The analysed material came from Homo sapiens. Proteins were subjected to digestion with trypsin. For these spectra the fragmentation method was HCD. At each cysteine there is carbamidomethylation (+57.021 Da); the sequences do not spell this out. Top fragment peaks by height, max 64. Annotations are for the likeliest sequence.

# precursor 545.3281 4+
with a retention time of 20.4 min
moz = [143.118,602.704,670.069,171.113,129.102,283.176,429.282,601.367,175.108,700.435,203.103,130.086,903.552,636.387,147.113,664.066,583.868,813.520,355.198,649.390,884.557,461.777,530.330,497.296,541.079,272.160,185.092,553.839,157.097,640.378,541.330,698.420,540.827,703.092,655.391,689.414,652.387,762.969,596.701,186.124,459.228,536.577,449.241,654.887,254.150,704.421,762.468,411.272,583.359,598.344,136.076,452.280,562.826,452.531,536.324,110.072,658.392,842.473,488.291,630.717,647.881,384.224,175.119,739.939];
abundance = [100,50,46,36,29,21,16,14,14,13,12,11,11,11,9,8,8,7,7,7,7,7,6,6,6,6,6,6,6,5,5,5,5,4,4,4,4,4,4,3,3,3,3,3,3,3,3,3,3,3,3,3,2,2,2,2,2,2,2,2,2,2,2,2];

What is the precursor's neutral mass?
The value is 2177.283 Da, the product of (m/z − 1.00728) and 4.

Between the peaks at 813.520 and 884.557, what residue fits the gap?
Taking the difference yields 71.037, in agreement with alanine (A), residue mass 71.037.

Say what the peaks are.
- 147.11: y1 +K
- 429.28: y4 +PGK
- 530.33: y5 +T
- 601.37: y6 +A
- 700.44: y7 +V
- 813.52: y8 +L
- 884.56: y9 +A
- 583.87: y12^2 +PGK
- 698.42: y15^2 +GAT
- 762.47: y16^2 +K
- 903.55: y19^2 +PGK
- 602.70: y19^3
- 636.39: y20^3 +T
- 670.07: y21^3 +T
- 703.09: y22^3 +V
- 171.11: b2 +AV
- 272.16: b3 +T
- 647.88: b14^2
- 739.94: b16^2 +AL
- 129.10: y1-H2O
- 130.09: y1-NH3
- 411.27: y4-H2O
- 583.36: y6-H2O
- 689.41: y15-H2O^2
- 254.15: b3-H2O
- 355.20: b4-H2O
- 143.12: a2
- 540.83: precursor-H2O^4
- 541.08: precursor-NH3^4
- 175.11: internal TT-CO
- 185.09: internal TT-H2O
- 186.12: internal GK
- 203.10: internal TT
- 283.18: internal PGK
- 384.22: internal TPGK
- 541.33: precursor-NH3^4 13C
- 762.97: y16^2 13C

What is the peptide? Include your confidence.
AVTTPGKKGATPGKALVATPGKK (confidence 0.99)

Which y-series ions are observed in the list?
y1, y4, y5, y6, y7, y8, y9, y12, y15, y16, y19, y20, y21 and y22.

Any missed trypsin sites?
4; cleavage was missed after K7, K8, K14 and K22.

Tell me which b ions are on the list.
b2, b3, b14 and b16.